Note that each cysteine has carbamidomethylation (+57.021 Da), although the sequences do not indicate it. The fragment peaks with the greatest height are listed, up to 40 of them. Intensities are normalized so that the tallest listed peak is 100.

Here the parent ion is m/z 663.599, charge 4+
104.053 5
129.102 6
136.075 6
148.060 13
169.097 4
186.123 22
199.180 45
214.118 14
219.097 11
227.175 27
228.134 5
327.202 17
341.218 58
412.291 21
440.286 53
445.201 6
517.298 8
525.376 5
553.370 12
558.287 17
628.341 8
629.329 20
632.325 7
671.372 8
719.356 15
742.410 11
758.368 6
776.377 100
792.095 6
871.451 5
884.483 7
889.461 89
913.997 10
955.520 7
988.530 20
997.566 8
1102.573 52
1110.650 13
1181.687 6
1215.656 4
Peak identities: y19++ = 913.997, b16++ = 889.461, immonium M = 104.053
Putative peptide: MEQLSVHPASFIRPSPSAGSLGGVAR, tentative
Measured neutral mass: 2650.367 Da

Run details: The peptides come from proteins digested with trypsin. Data were collected with HCD fragmentation on Orbitrap Exploris 480.